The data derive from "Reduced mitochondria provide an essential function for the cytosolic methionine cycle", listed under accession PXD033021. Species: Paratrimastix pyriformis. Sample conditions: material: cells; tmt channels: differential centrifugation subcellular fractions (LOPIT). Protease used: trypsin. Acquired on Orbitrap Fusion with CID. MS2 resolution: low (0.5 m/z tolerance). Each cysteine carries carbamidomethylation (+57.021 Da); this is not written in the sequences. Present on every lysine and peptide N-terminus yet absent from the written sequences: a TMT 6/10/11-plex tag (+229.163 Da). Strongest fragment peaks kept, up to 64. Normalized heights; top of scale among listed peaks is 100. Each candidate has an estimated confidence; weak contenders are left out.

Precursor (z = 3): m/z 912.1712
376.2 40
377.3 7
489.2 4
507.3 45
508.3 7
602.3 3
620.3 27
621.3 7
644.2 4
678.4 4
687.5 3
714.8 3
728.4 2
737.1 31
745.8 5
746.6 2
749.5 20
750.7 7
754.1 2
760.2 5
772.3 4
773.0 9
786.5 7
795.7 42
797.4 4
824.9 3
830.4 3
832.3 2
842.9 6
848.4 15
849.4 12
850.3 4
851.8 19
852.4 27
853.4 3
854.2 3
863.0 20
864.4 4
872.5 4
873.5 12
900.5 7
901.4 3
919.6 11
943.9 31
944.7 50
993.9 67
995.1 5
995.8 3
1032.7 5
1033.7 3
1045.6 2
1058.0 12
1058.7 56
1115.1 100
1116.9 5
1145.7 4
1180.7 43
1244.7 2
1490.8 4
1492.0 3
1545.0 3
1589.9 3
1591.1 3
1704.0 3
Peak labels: {"y1 +K": 376.2, "y2 +M": 507.3, "y3 +L": 620.3, "y4 +E": 749.5, "y5 +V": 848.4, "y6 +A": 919.6, "y7 +I": 1032.7, "y9 +VL": 1244.7, "b6": 873.5, "b8 +GD": 1045.6, "b13": 1490.8, "b13^2": 745.8, "b14 +V": 1589.9, "b14^2": 795.7, "b15^2 +L": 851.8, "b17^2 +IA": 943.9, "b18^2 +V": 993.9, "b19^2 +E": 1058.0, "b20^2 +L": 1115.1, "y2-18": 489.2, "b12-18^2": 687.5, "b13-18^2": 737.1, "b14-18^2": 786.5, "b15-18^2": 842.9, "y1 13C": 377.3, "y2 13C": 508.3, "y3 13C": 621.3, "y4 13C": 750.7, "y7 13C": 1033.7, "b13 13C": 1492.0}
Likeliest peptide: SQDAEIGDGTTSVVLIAVELMK
Certainty: secure
PTMs: only the fixed ones
Molecular formula: C113[13C]8H206N26[15N]2O40S
Calculated mass: 2733.4876 Da
Mass error: +1.5 ppm
Explained intensity: 64%
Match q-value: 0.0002
Protein match: T-complex protein 1 subunit eta (PAPYR_10108, A0ABQ8U6R9)
Location: 63-84
Stretches of unproven order: S1-I6, G7-D8, G9-V13